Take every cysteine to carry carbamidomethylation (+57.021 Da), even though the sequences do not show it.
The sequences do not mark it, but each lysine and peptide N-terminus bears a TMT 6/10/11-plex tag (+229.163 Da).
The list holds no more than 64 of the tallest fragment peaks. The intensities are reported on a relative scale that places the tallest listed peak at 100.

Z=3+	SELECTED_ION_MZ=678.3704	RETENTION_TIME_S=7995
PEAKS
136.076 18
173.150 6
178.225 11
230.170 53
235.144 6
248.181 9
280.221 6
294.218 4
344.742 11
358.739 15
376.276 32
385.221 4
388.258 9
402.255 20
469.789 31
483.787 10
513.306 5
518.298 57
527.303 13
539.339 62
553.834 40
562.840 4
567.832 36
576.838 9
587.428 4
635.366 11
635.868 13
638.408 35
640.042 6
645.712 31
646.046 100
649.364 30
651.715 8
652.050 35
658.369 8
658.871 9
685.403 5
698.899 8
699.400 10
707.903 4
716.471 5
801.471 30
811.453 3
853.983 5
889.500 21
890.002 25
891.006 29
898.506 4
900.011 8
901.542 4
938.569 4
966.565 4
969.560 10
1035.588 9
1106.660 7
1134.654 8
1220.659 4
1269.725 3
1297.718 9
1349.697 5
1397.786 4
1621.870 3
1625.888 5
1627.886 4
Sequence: KESYS[Phospho]VYVYK (confident)
PTMs: phosphorylation on S5
Molecular formula: C84[13C]12H149N15[15N]3O27P
Share of listed intensity explained: 50%
Observed mass: 2032.089 Da
Order not shown by the fragments: S5-V6
Marked peaks:
y1: 376.28
y2: 539.34
y3: 638.41
y4: 801.47
b1: 587.43
b1^2: 294.22
b2: 716.47
b2^2: 358.74
b3^2: 402.26
b4: 966.57
b4^2: 483.79
y6-98: 969.56
b5-98: 1035.59
b5-98^2: 518.30
b6-98: 1134.65
b6-98^2: 567.83
b7-98: 1297.72
b7-98^2: 649.36
b8-98^2: 698.90
a4: 938.57
parent-98^3: 645.71
immonium Y: 136.08
intact tag: 230.17
b8-98^2 M+1: 699.40

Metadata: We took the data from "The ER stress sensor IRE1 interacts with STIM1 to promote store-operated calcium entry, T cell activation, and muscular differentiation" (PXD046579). Sample organism: Mus musculus. Phosphoproteomic comparison of IRE1 knockout mouse embryonic fibroblasts with knockout cells re-expressing HA-tagged IRE1, grown in 25 mM glucose medium. Biological replicates of both genotypes were TMT-labelled, pooled and analysed in a single multiplexed run after phosphopeptide enrichment. Lysis, trypsin digestion, TMT labelling, pooling, Fe-NTA phosphopeptide enrichment; nanoLC C18 180 min gradient on Orbitrap Fusion Lumos, DDA with HCD MS2 in Orbitrap. Sample conditions: strain: mouse embryonic fibroblasts; material: cells; medium: 25 mM glucose medium; extract: Fe-NTA phosphopeptide enrichment; mixed genotypes: IRE1 knockout and IRE1 knockout with IRE1-HA re-expression. Digest: trypsin. These are HCD spectra acquired on Orbitrap Fusion Lumos.